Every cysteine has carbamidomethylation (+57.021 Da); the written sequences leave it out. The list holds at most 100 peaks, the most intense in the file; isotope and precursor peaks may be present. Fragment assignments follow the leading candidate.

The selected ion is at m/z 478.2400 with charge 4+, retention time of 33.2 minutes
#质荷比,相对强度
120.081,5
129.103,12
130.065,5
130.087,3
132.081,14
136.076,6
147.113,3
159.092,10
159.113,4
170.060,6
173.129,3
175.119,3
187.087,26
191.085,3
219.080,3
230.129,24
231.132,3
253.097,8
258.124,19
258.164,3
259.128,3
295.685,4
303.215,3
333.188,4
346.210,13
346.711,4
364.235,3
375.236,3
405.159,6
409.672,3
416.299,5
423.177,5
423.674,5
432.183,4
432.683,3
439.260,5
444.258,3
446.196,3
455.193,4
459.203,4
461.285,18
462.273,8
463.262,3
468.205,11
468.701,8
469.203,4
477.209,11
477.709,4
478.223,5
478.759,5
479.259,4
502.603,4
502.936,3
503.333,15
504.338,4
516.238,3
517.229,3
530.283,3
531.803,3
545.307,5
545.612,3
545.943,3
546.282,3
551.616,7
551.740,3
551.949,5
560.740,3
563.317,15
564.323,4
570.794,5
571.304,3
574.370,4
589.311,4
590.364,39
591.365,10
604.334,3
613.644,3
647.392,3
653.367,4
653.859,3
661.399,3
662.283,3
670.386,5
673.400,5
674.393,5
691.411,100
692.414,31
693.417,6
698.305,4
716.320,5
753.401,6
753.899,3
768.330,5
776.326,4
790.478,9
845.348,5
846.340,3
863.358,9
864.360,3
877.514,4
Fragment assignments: {"129.103": "y_1-18", "130.087": "y_1-17", "147.113": "y_1", "159.092": "imm W", "191.085": "int M(ox)A-28", "219.080": "int M(ox)A", "230.129": "a_2", "231.132": "a_2+i", "258.124": "b_2", "259.128": "b_2+i", "295.685": "y_5(2+)", "303.215": "y_2", "346.210": "y_6(2+)", "346.711": "y_6(2+)+i", "405.159": "b_3", "416.299": "y_3", "439.260": "y_8(2+)", "444.258": "int SSLR", "502.603": "y_14(3+)", "502.936": "y_14(3+)+i", "503.333": "y_4", "504.338": "y_4+i", "517.229": "b_9(2+)", "531.803": "y_10(2+)", "551.616": "y_15(3+)", "551.740": "b_10-18(2+)", "551.949": "y_15(3+)+i", "560.740": "b_10(2+)", "589.311": "y_11(2+)", "590.364": "y_5", "591.365": "y_5+i", "613.644": "y_16(3+)", "653.367": "y_12(2+)", "673.400": "y_6-18", "674.393": "y_6-17", "691.411": "y_6", "692.414": "y_6+i", "693.417": "y_6+2i", "753.401": "y_14(2+)", "753.899": "y_14(2+)+i", "790.478": "y_7", "877.514": "y_8"}
Best match: AWM(ox)AEKDANSVTSSLRK - 90%
Calculated monoisotopic mass: 1908.9364 Da
Explained intensity: 57%
Bonds covered: 14 of 16
Neutral mass: 1908.931 Da
Order not fixed by the main ion series: A4-E5, A8-N9

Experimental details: The sample was taken from Homo sapiens. Digested with trypsin. Acquired with HCD fragmentation.